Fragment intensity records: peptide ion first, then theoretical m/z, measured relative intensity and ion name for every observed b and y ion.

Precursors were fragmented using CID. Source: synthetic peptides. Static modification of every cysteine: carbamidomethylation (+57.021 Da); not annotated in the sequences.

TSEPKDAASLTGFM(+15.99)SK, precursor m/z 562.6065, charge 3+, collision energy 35
189.087 1 b2
234.145 2 y2
318.130 3 b3
329.656 1 b6++
343.663 10 y6++
381.180 2 y3
400.693 6 b8++
415.182 2 b4
443.721 14 y8++
444.209 8 b9++
479.239 2 y9++
500.751 21 b10++
514.758 4 y10++
528.249 18 y4
543.277 5 b5
551.275 100 b11++
579.786 4 b12++
585.270 57 y5
636.319 1 y12++
653.320 3 b13++
684.845 7 y13++
686.318 43 y6
726.837 4 b14++
729.341 5 b7
749.366 5 y14++
770.353 4 b15++
792.882 2 y15++
799.402 3 y7
800.378 10 b8
886.434 1 y8
887.411 9 b9
1000.495 5 b10

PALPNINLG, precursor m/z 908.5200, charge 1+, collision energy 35
379.234 2 b4
416.250 2 y4
493.277 5 b5
606.361 44 b6
627.346 100 y6
720.404 28 b7
740.430 31 y7
811.467 4 y8
833.488 89 b8

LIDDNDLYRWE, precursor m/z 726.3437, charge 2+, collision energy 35
227.175 12 b2
334.140 26 y2
342.202 10 b3
441.211 2 y6++
457.229 2 b4
490.241 100 y3
555.746 5 y8++
559.777 10 b9++
571.272 7 b5
613.260 16 y9++
652.817 77 b10++
653.304 86 y4
669.802 23 y10++
686.299 25 b6
766.388 19 y5
799.383 6 b7
881.415 17 y6
962.447 21 b8
995.458 15 y7
1110.485 12 y8
1118.548 64 b9
1225.512 68 y9
1304.627 8 b10

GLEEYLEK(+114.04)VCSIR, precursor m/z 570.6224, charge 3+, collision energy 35
171.113 5 b2
175.119 3 y1
268.136 4 y4++
288.203 6 y2
300.155 4 b3
317.671 8 y5++
375.235 15 y3
429.198 5 b4
438.740 24 y6++
503.261 17 y7++
535.266 58 y4
538.767 15 b8++
559.803 22 y8++
588.301 12 b9++
592.261 5 b5
634.334 17 y5
641.335 36 y9++
668.316 3 b10++
705.345 40 b6
711.832 4 b11++
768.374 2 b12++
770.377 100 y11++
826.919 3 y12++
834.388 9 b7
876.472 2 y6
1005.515 1 y7
1076.526 4 b8
1175.594 2 b9

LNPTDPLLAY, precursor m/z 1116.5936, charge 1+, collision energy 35
541.262 3 b5
576.339 38 y5
691.366 3 y6
751.398 10 b7
864.483 68 b8
889.467 53 y8
935.520 100 b9

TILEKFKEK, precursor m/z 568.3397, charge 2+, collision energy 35
215.139 23 b2
276.155 6 y2
328.223 9 b3
340.211 3 y5++
404.250 6 y3
430.766 3 b7++
457.266 8 b4
461.274 100 y7++
495.287 7 b8++
517.816 8 y8++
551.319 37 y4
585.361 4 b5
679.414 29 y5
732.429 10 b6
808.456 35 y6
860.524 12 b7
921.540 78 y7
989.567 16 b8

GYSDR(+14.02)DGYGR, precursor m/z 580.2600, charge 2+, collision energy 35
175.119 3 y1
221.092 3 b2
232.140 2 y2
308.124 2 b3
369.188 91 y6++
395.204 3 y3
423.151 1 b4
426.702 8 y7++
452.225 100 y4
470.218 5 y8++
567.252 17 y5
593.268 3 b5
708.295 82 b6
765.316 3 b7
928.380 8 b8
985.401 13 b9

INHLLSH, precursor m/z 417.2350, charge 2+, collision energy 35
156.077 55 y1
228.134 27 b2
243.109 20 y2
303.672 100 y5++
339.700 5 b6++
356.193 27 y3
360.693 73 y6++
365.193 40 b3
469.277 45 y4
478.277 20 b4
591.361 15 b5
606.336 83 y5
678.393 27 b6
720.379 8 y6

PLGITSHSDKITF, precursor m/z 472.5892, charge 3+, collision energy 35
166.086 3 y1
211.144 8 b2
267.134 8 y2
268.166 3 b3
353.698 6 b7++
355.690 2 y6++
380.218 2 y3
381.250 1 b4
397.214 3 b8++
424.219 12 y7++
454.727 29 b9++
482.297 1 b5
508.313 2 y4
518.259 6 y9++
518.775 9 b10++
569.329 4 b6
575.317 8 b11++
603.312 100 y11++
623.340 3 y5
625.841 9 b12++
659.854 19 y12++
710.372 7 y6

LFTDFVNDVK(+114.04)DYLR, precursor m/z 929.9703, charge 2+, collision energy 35
261.160 2 b2
288.203 6 y2
362.207 8 b3
451.266 21 y3
477.234 9 b4
566.293 32 y4
568.788 1 y8++
618.323 3 y9++
624.303 10 b5
647.327 2 b10++
691.857 19 y10++
704.841 15 b11++
723.371 14 b6
749.370 13 y11++
786.372 7 b12++
799.894 56 y12++
808.431 62 y5
837.414 4 b7
842.914 5 b13++
873.428 27 y13++
907.500 48 y6
952.441 10 b8
1022.527 37 y7
1051.510 8 b9
1136.569 100 y8
1235.638 39 y9
1293.647 12 b10
1382.706 14 y10
1408.674 8 b11
1497.733 10 y11
1571.738 6 b12
1598.781 8 y12
1684.822 11 b13

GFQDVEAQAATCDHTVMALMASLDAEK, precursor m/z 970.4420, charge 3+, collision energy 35
333.156 2 b3
347.193 6 y3
448.183 4 b4
462.219 10 y4
489.252 2 y9++
547.251 12 b5
575.304 12 y5
662.336 25 y6
676.294 7 b6
690.349 2 y13++
733.373 30 y7
747.331 11 b7
758.879 8 y14++
765.818 1 b14++
816.392 5 y15++
864.413 38 y8
865.876 27 b16++
875.389 8 b8
896.407 31 y16++
931.396 15 b17++
946.427 40 b9
977.497 7 y9
982.450 8 y18++
1017.464 40 b10
1023.456 34 b19++
1048.534 25 y10
1088.977 29 b20++
1117.516 60 y21++
1118.511 20 b11
1124.495 36 b21++
1168.011 7 b22++
1179.575 31 y11
1182.037 100 y22++
1224.553 15 b23++
1231.572 26 y23++
1278.643 4 y12
1282.067 16 b24++
1289.085 52 y24++
1317.585 2 b25++
1353.114 7 y25++
1379.691 1 y13
1382.107 8 b26++
1516.750 3 y14
1730.744 1 b16

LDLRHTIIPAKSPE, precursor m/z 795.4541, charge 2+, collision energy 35
245.113 5 y2
332.145 6 y3
425.251 2 b7++
460.240 3 y4
481.793 3 b8++
498.303 2 b4
530.319 2 b9++
565.838 4 b10++
628.330 31 y6
629.885 15 b11++
635.362 2 b5
673.401 28 b12++
681.399 100 y12++
721.928 27 b13++
736.410 2 b6
738.912 2 y13++
741.414 9 y7
849.494 10 b7
955.546 1 y9
962.578 72 b8
1059.631 1 b9
1092.605 2 y10
1130.668 8 b10
1258.763 13 b11
1345.795 5 b12

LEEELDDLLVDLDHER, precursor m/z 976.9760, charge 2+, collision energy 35
304.162 5 y2
372.177 3 b3
441.220 35 y3
501.219 9 b4
555.301 3 y9++
556.247 21 y4
612.815 6 y10++
614.303 9 b5
669.331 67 y5
670.328 11 y11++
726.870 8 y12++
729.330 11 b6
784.358 93 y6
791.391 16 y13++
844.357 39 b7
855.913 13 y14++
883.427 100 y7
889.920 10 b15++
920.434 17 y15++
957.441 46 b8
996.511 73 y8
1070.525 29 b9
1109.595 46 y9
1169.594 19 b10
1224.622 42 y10
1284.621 17 b11
1339.649 52 y11
1397.705 6 b12
1452.733 15 y12
1512.732 6 b13
1581.776 2 y13
1649.791 6 b14
1710.818 2 y14
1778.833 5 b15